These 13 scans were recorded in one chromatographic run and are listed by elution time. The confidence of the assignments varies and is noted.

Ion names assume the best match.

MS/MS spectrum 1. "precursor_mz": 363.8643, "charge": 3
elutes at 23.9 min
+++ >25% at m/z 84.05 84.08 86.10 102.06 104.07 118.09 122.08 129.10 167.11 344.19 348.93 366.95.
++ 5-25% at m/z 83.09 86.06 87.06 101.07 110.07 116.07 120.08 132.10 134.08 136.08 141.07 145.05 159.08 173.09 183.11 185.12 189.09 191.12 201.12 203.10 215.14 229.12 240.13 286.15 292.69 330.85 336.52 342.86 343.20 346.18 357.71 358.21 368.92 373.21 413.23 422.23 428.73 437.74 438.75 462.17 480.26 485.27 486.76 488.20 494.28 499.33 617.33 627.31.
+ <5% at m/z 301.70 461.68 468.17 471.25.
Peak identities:
- y_1 +V, 118.09
- b_6^2+, 357.71
- b_7^2+ +E, 422.23
- b_8^2+ +E, 486.76
- y_2-H2O, 229.12
- b_2-H2O, 240.13
- b_7-H2O^2+, 413.23
- immonium E-H2O, 84.05
- immonium K-NH3, 84.08
- immonium Q, 101.07
- immonium E, 102.06
Leading candidate: KEKQVTEEV (probable)

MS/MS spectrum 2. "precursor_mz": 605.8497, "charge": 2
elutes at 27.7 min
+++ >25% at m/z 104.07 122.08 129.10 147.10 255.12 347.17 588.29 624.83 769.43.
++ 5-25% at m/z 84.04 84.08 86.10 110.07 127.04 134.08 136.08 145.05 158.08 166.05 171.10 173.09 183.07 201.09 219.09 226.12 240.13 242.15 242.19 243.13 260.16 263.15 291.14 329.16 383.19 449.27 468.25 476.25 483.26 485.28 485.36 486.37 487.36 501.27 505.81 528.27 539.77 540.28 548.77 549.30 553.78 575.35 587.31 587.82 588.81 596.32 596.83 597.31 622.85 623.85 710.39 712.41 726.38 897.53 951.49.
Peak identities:
- y_5, 575.35
- y_6 +H, 712.41
- y_7 +G, 769.43
- y_8 +K, 897.53
- y_8^2+, 449.27
- y_9^2+ +L, 505.81
- b_2 +AE, 201.09
- a_2, 173.09
- immonium E-H2O, 84.04
- immonium K-NH3, 84.08
- immonium L/I, 86.10
- immonium H, 110.07
Leading candidate: AELKGHTSRVL (probable)

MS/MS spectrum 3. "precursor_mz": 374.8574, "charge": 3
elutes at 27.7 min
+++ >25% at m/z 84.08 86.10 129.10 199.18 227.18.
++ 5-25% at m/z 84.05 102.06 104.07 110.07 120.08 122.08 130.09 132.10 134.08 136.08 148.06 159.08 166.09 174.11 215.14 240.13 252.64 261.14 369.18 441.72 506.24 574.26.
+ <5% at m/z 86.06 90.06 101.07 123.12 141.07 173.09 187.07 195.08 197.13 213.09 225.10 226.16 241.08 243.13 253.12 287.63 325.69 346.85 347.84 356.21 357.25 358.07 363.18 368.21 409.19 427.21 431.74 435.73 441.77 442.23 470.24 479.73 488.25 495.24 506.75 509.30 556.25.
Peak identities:
- y_1 +F, 166.09
- y_2 +S, 253.12
- y_5 +PSH, 574.26
- y_5^2+, 287.63
- b_7^2+, 435.73
- y_5-H2O, 556.25
- b_2-H2O, 240.13
- b_7-NH3^2+, 427.21
- b_8-H2O^2+, 470.24
- precursor-NH3^3+, 369.18
- immonium E-H2O, 84.05
- immonium K-NH3, 84.08
- immonium E, 102.06
- immonium H, 110.07
- immonium F, 120.08
- immonium Y, 136.08
Leading candidate: KEKYPSHSF (probable)

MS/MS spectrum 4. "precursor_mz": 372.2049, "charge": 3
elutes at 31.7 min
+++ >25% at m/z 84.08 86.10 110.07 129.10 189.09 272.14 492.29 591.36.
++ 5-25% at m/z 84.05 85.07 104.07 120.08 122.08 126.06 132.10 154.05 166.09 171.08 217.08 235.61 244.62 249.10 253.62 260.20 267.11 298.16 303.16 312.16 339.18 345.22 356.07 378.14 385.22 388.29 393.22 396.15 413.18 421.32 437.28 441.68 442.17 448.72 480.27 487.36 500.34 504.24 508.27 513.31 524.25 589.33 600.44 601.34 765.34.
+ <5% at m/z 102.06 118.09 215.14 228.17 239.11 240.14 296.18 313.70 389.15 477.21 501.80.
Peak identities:
- y_1 +V, 118.09
- y_3 +RA, 345.22
- y_4 +F, 492.29
- y_5 +V, 591.36
- y_5^2+, 296.18
- b_2 +HE, 267.11
- b_3 +E, 396.15
- b_4 +K, 524.25
- b_5^2+ +V, 312.16
- y_8-H2O^2+, 480.27
- b_2-H2O, 249.10
- b_3-H2O, 378.14
- b_4-H2O^2+, 253.62
- b_5-H2O^2+, 303.16
- a_2, 239.11
- immonium E-H2O, 84.05
- immonium K-NH3, 84.08
- immonium E, 102.06
- immonium H, 110.07
- immonium F, 120.08
Leading candidate: HEEKVFRAV (secure)

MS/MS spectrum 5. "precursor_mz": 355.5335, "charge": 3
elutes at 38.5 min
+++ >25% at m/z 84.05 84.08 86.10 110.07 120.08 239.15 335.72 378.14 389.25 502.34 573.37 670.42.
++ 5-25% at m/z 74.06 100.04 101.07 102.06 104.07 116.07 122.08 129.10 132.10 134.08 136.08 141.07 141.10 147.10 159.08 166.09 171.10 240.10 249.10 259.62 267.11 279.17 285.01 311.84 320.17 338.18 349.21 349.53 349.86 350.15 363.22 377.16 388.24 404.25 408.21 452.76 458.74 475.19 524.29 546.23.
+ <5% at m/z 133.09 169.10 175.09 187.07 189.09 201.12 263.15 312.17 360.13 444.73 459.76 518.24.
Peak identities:
- y_1 +L, 132.10
- y_3 +RT, 389.25
- y_4 +I, 502.34
- y_5 +A, 573.37
- y_6 +P, 670.42
- y_6^2+, 335.72
- y_7^2+ +H, 404.25
- y_8-H2O^2+, 459.76
- b_2-H2O, 240.10
- b_3-H2O, 377.16
- b_3-NH3, 378.14
- b_4-NH3, 475.19
- b_5-NH3, 546.23
- b_7-NH3^2+, 408.21
- b_8-NH3^2+, 458.74
- a_1, 101.07
- precursor-H2O^3+, 349.53
- precursor-NH3^3+, 349.86
- internal PA-CO, 141.10
- internal PA, 169.10
- internal EH-H2O, 249.10
- internal EH, 267.11
- immonium T, 74.06
- immonium E-H2O, 84.05
- immonium L/I, 86.10
- immonium E, 102.06
- immonium H, 110.07
Leading candidate: QEHPAIRTL (secure)

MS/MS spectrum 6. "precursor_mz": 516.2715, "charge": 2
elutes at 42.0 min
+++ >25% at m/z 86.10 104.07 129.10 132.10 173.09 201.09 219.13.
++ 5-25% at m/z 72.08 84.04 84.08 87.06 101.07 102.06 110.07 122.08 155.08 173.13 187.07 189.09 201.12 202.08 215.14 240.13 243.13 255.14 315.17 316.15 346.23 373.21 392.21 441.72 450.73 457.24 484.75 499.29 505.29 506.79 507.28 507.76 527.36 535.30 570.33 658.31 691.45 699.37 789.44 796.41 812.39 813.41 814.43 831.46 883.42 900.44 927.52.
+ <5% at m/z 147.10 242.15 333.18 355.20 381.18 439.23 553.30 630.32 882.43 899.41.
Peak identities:
- y_1 +L, 132.10
- y_2 +S, 219.13
- y_3 +N, 333.18
- y_7, 831.46
- b_2 +AE, 201.09
- b_4 +KQ, 457.24
- b_5 +L, 570.33
- b_6 +E, 699.37
- b_7 +N, 813.41
- b_8 +S, 900.44
- b_8^2+, 450.73
- y_2-H2O, 201.12
- y_3-H2O, 315.17
- y_3-NH3, 316.15
- y_7-NH3, 814.43
- b_4-H2O, 439.23
- b_5-NH3, 553.30
- b_8-H2O, 882.43
- b_8-NH3, 883.42
- b_8-H2O^2+, 441.72
- a_2, 173.09
- precursor-NH3^2+, 507.76
- internal NS, 202.08
- internal LE-CO, 215.14
- internal QL, 242.15
- internal LE, 243.13
- immonium E-H2O, 84.04
- immonium K-NH3, 84.08
- immonium L/I, 86.10
- immonium N, 87.06
- immonium Q, 101.07
- immonium E, 102.06
Leading candidate: AEKQLENSL (secure)

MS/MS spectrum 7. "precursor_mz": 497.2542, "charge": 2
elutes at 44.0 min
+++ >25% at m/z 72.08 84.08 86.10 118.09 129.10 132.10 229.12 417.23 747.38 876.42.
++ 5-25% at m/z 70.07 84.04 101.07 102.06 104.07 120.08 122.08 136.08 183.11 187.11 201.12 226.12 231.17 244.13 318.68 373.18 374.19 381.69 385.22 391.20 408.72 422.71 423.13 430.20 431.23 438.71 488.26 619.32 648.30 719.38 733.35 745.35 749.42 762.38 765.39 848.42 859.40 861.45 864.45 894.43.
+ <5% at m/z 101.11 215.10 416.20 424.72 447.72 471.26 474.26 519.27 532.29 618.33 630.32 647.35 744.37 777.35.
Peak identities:
- y_1 +V, 118.09
- y_6, 765.39
- y_7 +E, 894.43
- y_7^2+, 447.72
- b_2 +VE, 229.12
- b_3 +R, 385.22
- b_4 +F, 532.29
- b_5 +S, 619.32
- b_6 +Q, 747.38
- b_6^2+, 374.19
- b_7 +E, 876.42
- b_7^2+, 438.71
- b_7-NH3, 859.40
- b_7-NH3^2+, 430.20
- a_2, 201.12
- a_6, 719.38
- a_7, 848.42
- internal RFSQ, 519.27
- immonium V, 72.08
- immonium E-H2O, 84.04
- immonium Q, 101.07
- immonium E, 102.06
- immonium F, 120.08
Leading candidate: VERFSQEV (secure)

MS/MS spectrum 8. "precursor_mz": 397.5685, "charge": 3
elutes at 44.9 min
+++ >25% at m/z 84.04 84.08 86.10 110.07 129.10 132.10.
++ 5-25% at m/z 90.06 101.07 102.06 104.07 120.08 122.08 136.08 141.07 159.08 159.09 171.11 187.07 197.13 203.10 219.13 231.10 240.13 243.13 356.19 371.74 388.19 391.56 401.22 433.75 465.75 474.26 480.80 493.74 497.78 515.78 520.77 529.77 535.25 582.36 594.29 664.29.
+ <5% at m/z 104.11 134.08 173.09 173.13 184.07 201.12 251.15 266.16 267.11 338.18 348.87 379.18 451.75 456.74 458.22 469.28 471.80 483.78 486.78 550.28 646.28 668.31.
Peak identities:
- y_1 +L, 132.10
- y_2 +S, 219.13
- y_3 +H, 356.19
- y_4 +I, 469.28
- y_5 +L, 582.36
- y_8^2+ +HKI, 480.80
- b_2 +TE, 231.10
- b_8^2+, 486.78
- y_2-H2O, 201.12
- y_3-H2O, 338.18
- y_8-H2O^2+, 471.80
- a_2, 203.10
- precursor-H2O^3+, 391.56
- immonium E-H2O, 84.04
- immonium K-NH3, 84.08
- immonium L/I, 86.10
- immonium E, 102.06
- immonium H, 110.07
Leading candidate: TEHKILIHSL (secure)

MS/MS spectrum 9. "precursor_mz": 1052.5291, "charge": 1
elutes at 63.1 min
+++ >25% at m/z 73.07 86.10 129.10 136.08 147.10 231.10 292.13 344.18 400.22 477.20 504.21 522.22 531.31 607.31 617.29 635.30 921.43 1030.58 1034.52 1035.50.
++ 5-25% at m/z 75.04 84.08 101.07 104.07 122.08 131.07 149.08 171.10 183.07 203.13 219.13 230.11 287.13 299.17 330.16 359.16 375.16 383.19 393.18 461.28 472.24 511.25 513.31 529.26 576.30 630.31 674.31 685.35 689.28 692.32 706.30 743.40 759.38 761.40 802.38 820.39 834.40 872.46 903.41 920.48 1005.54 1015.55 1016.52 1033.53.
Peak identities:
- y_2 +SL, 219.13
- y_4 +NK, 461.28
- y_5 +D, 576.30
- b_3 +SEL, 330.16
- b_6 +FDN, 706.30
- b_7 +K, 834.40
- b_8 +S, 921.43
- b_6-NH3, 689.28
- b_8-H2O, 903.41
- precursor-H2O, 1034.52
- precursor-NH3, 1035.50
- immonium K-NH3, 84.08
- immonium L/I, 86.10
Leading candidate: SELFDNKSL (probable)
Looks chimeric with: YQTEIGQTL (1+, m/z 1052.53): b_2 292.13, b_3 393.18, b_4 522.22, y_5 531.31, b_5 635.30, b_6 692.32, y_7 761.40, b_7 820.39

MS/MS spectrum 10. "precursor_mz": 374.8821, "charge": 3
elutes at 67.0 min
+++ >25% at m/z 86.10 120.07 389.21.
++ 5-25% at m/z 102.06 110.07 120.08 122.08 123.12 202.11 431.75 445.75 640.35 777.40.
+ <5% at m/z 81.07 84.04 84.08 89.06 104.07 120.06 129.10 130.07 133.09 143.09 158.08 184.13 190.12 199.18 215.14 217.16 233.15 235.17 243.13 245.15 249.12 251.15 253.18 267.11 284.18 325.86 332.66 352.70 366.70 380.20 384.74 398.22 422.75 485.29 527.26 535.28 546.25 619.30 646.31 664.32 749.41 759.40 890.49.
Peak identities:
- y_1 +T, 120.07
- y_2 +I, 233.15
- b_2 +IE, 243.13
- b_3 +H, 380.20
- b_4 +F, 527.26
- b_5 +I, 640.35
- b_6 +H, 777.40
- b_6^2+, 389.21
- b_7 +I, 890.49
- b_7^2+, 445.75
- y_1-H2O, 102.06
- y_7-H2O^2+, 431.75
- b_6-H2O, 759.40
- a_2, 215.14
- a_6, 749.41
- internal IH, 251.15
- internal EH, 267.11
- internal HFI, 398.22
- internal HFIH, 535.28
- immonium E-H2O, 84.04
- immonium L/I, 86.10
- immonium H, 110.07
- immonium F, 120.08
Leading candidate: IEHFIHIIT (favoured); IEHFIHLIT (outside chance)

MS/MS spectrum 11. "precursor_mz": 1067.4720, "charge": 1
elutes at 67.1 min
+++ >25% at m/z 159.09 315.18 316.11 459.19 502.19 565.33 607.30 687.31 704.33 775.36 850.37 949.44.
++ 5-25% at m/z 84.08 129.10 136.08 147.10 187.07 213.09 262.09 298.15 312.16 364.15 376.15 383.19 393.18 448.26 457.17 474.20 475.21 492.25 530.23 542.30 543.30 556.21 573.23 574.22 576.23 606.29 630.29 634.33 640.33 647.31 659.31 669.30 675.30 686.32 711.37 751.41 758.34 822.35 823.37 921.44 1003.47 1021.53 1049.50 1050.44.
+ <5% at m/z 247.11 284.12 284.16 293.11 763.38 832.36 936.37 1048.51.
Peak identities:
- y_3 +M[+15.9949]NL, 393.18
- y_4 +V, 492.25
- y_6 +PD, 704.33
- y_7 +A, 775.36
- b_2 +YE, 293.11
- b_3 +A, 364.15
- b_5 +PD, 576.23
- b_6 +V, 675.30
- b_8 +M[+15.9949]N, 936.37
- y_6-CH4SO, 640.33
- y_6-H2O, 686.32
- y_6-NH3, 687.31
- y_7-CH4SO, 711.37
- y_7-NH3, 758.34
- a_6, 647.31
- precursor-CH4SO, 1003.47
- precursor-NH3, 1050.44
- internal APD, 284.12
- internal PDV, 312.16
- internal APDV, 383.19
- internal PDVM[+15.9949], 459.19
- internal PDVM[+15.9949]N, 573.23
- immonium Y, 136.08
Leading candidate: YEAPDVM[+15.9949]NL (secure)
Looks chimeric with: GEEWKGYVV (1+, m/z 1066.52): b_2 187.07, b_3 316.11, b_4 502.19, y_5 565.33, b_5 630.29, y_6 751.41, b_7 850.37, b_8 949.44

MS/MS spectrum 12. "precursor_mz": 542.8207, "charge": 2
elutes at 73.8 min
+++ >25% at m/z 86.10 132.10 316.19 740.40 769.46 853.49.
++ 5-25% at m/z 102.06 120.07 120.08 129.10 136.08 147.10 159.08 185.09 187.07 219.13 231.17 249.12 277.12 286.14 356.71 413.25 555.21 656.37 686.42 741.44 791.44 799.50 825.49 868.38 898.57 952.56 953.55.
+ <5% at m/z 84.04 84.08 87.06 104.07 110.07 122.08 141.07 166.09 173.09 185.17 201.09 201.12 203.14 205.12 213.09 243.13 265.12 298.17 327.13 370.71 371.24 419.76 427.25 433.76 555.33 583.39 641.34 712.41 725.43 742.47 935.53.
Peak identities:
- y_1 +L, 132.10
- y_2 +S, 219.13
- y_3 +P, 316.19
- y_6 +RTL, 686.42
- y_7 +I, 799.50
- y_8 +V, 898.57
- b_2 +GE, 187.07
- b_3 +V, 286.14
- b_5 +IR, 555.33
- b_6 +T, 656.37
- b_7 +L, 769.46
- b_8^2+ +P, 433.76
- b_9 +S, 953.55
- y_2-H2O, 201.12
- y_3-H2O, 298.17
- b_9-H2O, 935.53
- a_2, 159.08
- internal PS, 185.09
- internal IRT, 371.24
- immonium E-H2O, 84.04
- immonium L/I, 86.10
- immonium E, 102.06
Leading candidate: GEVIRTLPSL (secure)

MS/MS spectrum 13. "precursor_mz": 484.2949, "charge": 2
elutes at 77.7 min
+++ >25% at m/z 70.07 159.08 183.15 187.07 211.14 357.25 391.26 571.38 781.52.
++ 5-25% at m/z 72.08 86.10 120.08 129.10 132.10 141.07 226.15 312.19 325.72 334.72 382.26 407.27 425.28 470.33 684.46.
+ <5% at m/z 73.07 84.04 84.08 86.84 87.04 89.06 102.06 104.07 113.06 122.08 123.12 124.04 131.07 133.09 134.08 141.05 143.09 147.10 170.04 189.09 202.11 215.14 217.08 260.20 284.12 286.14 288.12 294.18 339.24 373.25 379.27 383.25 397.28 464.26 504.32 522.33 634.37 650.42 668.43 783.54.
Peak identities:
- y_1 +L, 132.10
- y_2 +K, 260.20
- y_3 +P, 357.25
- y_4 +I, 470.33
- y_5 +T, 571.38
- y_6 +I, 684.46
- y_7 +P, 781.52
- y_7^2+, 391.26
- b_2 +GE, 187.07
- b_3 +P, 284.12
- y_3-H2O, 339.24
- y_7-H2O^2+, 382.26
- a_2, 159.08
- internal PI-CO, 183.15
- internal PI, 211.14
- internal IT, 215.14
- internal PK, 226.15
- internal PIT-H2O, 294.18
- internal PIT, 312.19
- internal PITI, 425.28
- internal PITIP, 522.33
- internal PITIPK, 650.42
- immonium P, 70.07
- immonium E-H2O, 84.04
- immonium K-NH3, 84.08
- immonium L/I, 86.10
- immonium E, 102.06
Leading candidate: GEPITIPKL (secure)

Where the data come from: Biological source: Homo sapiens. The sample: strain: HMy2.C1R transfected with HLA-B*40:02; material: B lymphoblastoid cells; extract: HLA class I-bound peptides (W6/32 immunoaffinity, acid elution). Protease treatment was omitted before the peptides were measured. Which instrument and fragmentation? Q Exactive and HCD.